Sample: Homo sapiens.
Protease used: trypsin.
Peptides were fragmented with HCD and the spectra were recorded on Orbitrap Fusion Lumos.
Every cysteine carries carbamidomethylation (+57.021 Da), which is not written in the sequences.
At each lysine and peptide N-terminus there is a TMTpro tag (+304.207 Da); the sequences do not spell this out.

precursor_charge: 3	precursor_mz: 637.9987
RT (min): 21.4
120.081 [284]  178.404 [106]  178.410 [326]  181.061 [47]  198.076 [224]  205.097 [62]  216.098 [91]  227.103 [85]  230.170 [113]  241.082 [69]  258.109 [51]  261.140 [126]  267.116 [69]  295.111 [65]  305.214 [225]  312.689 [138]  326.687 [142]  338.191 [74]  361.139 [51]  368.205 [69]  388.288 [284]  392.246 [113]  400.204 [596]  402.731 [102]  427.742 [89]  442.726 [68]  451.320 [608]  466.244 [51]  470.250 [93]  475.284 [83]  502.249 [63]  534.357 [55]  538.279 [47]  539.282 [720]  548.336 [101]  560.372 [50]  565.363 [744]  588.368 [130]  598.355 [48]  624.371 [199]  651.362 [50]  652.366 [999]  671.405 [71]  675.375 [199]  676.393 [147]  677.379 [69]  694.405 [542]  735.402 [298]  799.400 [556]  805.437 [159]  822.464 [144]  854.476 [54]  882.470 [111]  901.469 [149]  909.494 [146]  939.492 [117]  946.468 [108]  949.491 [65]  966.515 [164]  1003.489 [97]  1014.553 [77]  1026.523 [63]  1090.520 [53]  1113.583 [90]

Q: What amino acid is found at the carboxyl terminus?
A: Residue: lysine (K).

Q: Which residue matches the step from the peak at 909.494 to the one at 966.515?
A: The gap comes to 57.021. The residue that fits is glycine (G), residue mass 57.021.

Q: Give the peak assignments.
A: 451.320 (y(1)) | 565.363 (y(2)) | 694.405 (y(3)) | 822.464 (y(4)) | 909.494 (y(5)) | 966.515 (y(6)) | 1113.583 (y(7)) | 392.246 (b(1)) | 539.282 (b(2)) | 652.366 (b(3)) | 799.400 (b(4)) | 946.468 (b(5)) | 1003.489 (b(6)) | 1090.520 (b(7)) | 548.336 (y(2)-NH3) | 676.393 (y(3)-H2O) | 677.379 (y(3)-NH3) | 805.437 (y(4)-NH3) | 402.731 (y(4)-H2O++) | 949.491 (y(6)-NH3) | 475.284 (b(2)-CH4SO) | 588.368 (b(3)-CH4SO) | 735.402 (b(4)-CH4SO) | 882.470 (b(5)-CH4SO) | 939.492 (b(6)-CH4SO) | 1026.523 (b(7)-CH4SO) | 624.371 (a(3)) | 205.097 (FG internal) | 216.098 (SQ internal) | 258.109 (QE internal) | 267.116 (M[Oxidation]F-CO internal) | 295.111 (M[Oxidation]F internal) | 120.081 (Imm-F) | 305.214 (tag ion)

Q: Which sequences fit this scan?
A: SM[Oxidation]IM[Oxidation]FGSQENK, 99%

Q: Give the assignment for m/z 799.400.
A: At m/z 799.400: b(4), corresponding to the first 4 residues (SMIM), charge 1+.

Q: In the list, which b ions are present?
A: b1, b2, b3, b4, b5, b6 and b7.

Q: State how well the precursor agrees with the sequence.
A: Expected m/z 637.9982; deviation +0.8 ppm.

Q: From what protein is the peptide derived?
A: E3 ubiquitin-protein ligase UBR5 (UBR5, O95071), residues 1341 to 1351.